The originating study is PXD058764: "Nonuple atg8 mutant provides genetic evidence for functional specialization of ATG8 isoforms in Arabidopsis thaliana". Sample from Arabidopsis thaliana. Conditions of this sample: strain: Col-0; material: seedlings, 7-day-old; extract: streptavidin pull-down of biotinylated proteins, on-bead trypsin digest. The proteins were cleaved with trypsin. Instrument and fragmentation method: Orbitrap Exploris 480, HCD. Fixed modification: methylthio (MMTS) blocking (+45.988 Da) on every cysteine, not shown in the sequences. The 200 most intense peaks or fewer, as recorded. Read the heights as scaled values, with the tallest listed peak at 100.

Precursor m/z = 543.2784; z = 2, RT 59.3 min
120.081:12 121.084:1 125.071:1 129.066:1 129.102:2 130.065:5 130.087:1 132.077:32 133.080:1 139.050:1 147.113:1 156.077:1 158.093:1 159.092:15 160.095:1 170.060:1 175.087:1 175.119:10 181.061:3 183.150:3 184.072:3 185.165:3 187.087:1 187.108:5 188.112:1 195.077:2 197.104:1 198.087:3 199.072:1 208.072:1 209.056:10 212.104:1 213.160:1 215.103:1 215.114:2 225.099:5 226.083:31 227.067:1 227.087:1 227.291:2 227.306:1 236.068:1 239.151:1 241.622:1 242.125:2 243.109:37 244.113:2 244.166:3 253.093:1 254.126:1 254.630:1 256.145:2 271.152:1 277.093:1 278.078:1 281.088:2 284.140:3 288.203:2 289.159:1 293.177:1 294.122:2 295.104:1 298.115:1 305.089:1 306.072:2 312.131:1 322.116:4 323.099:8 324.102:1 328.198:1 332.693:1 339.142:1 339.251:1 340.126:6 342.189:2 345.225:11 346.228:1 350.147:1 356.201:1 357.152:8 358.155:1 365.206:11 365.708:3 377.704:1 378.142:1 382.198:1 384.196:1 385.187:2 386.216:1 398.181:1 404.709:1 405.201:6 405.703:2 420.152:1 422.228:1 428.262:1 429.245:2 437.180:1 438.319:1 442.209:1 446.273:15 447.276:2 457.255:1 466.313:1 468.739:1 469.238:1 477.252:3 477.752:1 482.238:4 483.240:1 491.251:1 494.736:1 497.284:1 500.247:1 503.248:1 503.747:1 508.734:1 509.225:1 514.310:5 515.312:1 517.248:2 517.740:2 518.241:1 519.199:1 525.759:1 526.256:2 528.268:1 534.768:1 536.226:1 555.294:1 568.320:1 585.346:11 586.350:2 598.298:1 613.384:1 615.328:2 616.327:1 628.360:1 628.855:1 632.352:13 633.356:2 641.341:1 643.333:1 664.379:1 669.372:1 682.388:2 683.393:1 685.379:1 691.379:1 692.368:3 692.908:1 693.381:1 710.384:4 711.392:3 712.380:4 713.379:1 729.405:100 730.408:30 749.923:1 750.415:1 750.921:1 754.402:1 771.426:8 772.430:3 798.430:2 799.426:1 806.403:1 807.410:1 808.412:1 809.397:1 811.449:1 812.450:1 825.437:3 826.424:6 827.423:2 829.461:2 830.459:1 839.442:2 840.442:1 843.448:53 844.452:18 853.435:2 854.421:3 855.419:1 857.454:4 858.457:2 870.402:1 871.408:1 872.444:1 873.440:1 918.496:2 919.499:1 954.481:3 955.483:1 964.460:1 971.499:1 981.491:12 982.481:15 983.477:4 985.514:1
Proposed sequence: NQNPWTGLR (secure)
PTMs: none; Calculated mass: 1084.5414 Da; Precursor error: +0.8 ppm; Matched intensity: 59%; Backbone bonds with an ion: 8 of 8; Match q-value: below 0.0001; Precursor neutral mass: 1084.542 Da
Fragment ions:
m/z 158.09: y1-NH3
m/z 159.09: Imm-W
m/z 160.10: Imm-W+i
m/z 175.12: y1
m/z 212.10: int NP
m/z 215.11: a2
m/z 225.10: b2-H2O
m/z 226.08: b2-NH3
m/z 227.09: b2-NH3+i
m/z 243.11: b2
m/z 244.11: b2+i
m/z 256.15: int PW-CO
m/z 284.14: int PW
m/z 288.20: y2
m/z 328.20: y3-NH3
m/z 339.14: b3-H2O
m/z 340.13: b3-NH3
m/z 345.23: y3
m/z 346.23: y3+i
m/z 356.20: y6-H2O²⁺
m/z 357.15: b3
m/z 358.16: b3+i
m/z 365.21: y6²⁺
m/z 365.71: y6²⁺+i
m/z 385.19: int PWT
m/z 398.18: int NPW
m/z 422.23: y7²⁺
m/z 428.26: y4-H2O
m/z 429.25: y4-NH3
m/z 437.18: b4-NH3
m/z 442.21: int PWTG
m/z 446.27: y4
m/z 447.28: y4+i
m/z 477.25: y8-H2O²⁺
m/z 477.75: y8-H2O²⁺+i
m/z 534.77: precursor-NH3²⁺
m/z 555.29: int PWTGL
m/z 615.33: y5-NH3
m/z 616.33: y5-NH3+i
m/z 632.35: y5
m/z 633.36: y5+i
m/z 712.38: y6-NH3
m/z 713.38: y6-NH3+i
m/z 729.41: y6
m/z 730.41: y6+i
m/z 825.44: y7-H2O
m/z 826.42: y7-NH3
m/z 827.42: y7-NH3+i
m/z 843.45: y7
m/z 844.45: y7+i
m/z 954.48: y8-NH3
m/z 955.48: y8-NH3+i
m/z 971.50: y8